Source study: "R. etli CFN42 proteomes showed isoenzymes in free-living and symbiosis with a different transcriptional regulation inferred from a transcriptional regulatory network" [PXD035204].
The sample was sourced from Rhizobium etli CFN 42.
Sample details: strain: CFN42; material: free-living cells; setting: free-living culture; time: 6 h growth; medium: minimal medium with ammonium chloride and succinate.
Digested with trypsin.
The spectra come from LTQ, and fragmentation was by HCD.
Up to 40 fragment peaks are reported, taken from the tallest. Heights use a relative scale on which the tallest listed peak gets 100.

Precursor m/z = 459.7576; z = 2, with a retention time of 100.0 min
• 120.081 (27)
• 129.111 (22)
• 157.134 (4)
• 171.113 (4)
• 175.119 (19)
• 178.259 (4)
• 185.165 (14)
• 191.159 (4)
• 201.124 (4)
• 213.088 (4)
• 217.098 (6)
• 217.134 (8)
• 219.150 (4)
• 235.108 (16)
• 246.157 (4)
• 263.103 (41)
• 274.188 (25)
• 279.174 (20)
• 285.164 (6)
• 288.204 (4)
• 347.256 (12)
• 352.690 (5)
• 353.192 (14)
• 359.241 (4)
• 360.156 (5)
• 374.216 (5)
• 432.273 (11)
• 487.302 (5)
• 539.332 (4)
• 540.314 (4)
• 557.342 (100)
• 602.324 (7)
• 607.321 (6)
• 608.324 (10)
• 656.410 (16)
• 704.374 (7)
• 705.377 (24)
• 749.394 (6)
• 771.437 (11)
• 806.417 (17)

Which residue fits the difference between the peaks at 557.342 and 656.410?
The peaks are 99.068 apart, matching valine (V) with residue mass 99.068.

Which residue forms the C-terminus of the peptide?
Arginine, i.e. R.

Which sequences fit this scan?
* FDVPTAIR (firm)

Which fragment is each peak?
175.119 = y1; 288.204 = y2; 359.241 = y3; 557.342 = y5; 279.174 = y5^2+; 656.410 = y6; 771.437 = y7; 263.103 = b2; 539.332 = y5-18; 540.314 = y5-17; 235.108 = a2; 120.081 = imm. F
Probable second peptide in the scan: IGFDIAGAR/2 at m/z 460.25, with 171.113 = b2; 246.157 = y2; 374.216 = y4; 487.302 = y5; 602.324 = y6; 749.394 = y7; 806.417 = y8